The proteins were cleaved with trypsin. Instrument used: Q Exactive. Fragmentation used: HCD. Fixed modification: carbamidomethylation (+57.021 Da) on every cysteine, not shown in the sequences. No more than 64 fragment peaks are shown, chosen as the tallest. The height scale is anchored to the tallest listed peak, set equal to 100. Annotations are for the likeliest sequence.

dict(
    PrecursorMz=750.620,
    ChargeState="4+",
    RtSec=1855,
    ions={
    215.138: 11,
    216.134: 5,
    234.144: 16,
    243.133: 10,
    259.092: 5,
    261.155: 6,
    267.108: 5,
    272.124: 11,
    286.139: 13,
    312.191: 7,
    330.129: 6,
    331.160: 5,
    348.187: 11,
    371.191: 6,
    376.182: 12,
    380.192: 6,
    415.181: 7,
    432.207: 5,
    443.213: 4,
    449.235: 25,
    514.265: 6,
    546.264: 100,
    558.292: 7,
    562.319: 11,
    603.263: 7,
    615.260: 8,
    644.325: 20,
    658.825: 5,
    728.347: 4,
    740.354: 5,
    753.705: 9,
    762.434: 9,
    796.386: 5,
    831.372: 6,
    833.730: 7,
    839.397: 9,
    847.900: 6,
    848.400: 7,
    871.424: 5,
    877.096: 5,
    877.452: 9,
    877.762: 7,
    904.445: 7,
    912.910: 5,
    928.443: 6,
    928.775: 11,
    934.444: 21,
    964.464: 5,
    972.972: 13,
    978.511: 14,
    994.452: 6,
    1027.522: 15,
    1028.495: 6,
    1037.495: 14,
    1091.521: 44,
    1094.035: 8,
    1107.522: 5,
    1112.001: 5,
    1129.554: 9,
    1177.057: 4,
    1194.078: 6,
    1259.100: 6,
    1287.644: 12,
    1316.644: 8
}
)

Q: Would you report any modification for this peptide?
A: No, none to report.

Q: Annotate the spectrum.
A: 215.138 is internal IT | 216.134 is y2-H2O | 234.144 is y2 | 243.133 is internal LE | 259.092 is internal EE | 267.108 is internal EH | 272.124 is internal VGD | 286.139 is internal GDL | 330.129 is internal EEA | 331.160 is y3-NH3 | 348.187 is y3 | 371.191 is b4 | 380.192 is internal IEH | 415.181 is internal GDLE | 432.207 is y4-NH3 | 443.213 is internal LEEA | 449.235 is y4 | 558.292 is y10++ | 562.319 is y5 | 658.825 is y13++ | 740.354 is y14++ | 762.434 is y7 | 796.386 is y22+++ | 839.397 is y23+++ | 847.900 is y16++ | 848.400 is y16++ isotope | 877.096 is y24+++ | 904.445 is y17++ | 934.444 is y26+++ | 964.464 is y18-NH3++ | 972.972 is y18++ | 978.511 is y9 | 1028.495 is y19-H2O++ | 1037.495 is y19++ | 1094.035 is y20++ | 1129.554 is y21++ | 1194.078 is y22++ | 1287.644 is b12-H2O | 1316.644 is y13

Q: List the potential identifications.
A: VVGDLEEAIEHINTYGSGHTDSIITNSK - very strong

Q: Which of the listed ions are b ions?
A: b4.

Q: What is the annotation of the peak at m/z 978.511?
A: mz=978.511; ion=y9; description=the last 9 residues (TDSIITNSK), charge 1+